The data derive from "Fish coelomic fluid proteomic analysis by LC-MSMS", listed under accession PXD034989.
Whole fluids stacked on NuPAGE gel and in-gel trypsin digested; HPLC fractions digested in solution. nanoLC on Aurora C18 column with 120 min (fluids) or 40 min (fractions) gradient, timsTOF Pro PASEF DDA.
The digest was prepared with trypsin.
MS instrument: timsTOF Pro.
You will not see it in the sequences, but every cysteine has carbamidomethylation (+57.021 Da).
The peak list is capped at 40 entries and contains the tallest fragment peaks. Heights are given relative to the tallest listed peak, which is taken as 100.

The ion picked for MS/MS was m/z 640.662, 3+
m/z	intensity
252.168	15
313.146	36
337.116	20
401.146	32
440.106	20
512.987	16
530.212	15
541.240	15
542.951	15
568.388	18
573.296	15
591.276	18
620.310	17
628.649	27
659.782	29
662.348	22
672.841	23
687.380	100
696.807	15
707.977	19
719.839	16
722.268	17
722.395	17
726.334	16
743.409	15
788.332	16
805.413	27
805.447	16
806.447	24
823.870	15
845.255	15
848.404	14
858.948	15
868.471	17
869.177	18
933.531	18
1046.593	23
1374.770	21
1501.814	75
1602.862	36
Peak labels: 1046.593: y9+, 687.380: y13++, 1501.814: y14+ +Q, 1602.862: y15+ +T, 858.948: y16-NH3++, 401.146: b4-H2O+
Call: ADMTQGQAALKTEVDTLK 0.90
PTMs: none; Elemental formula: C80H138N22O30S; Neutral mass: 1918.964 Da; Order taken from the database: A1-M3, G6-A9, L10-K18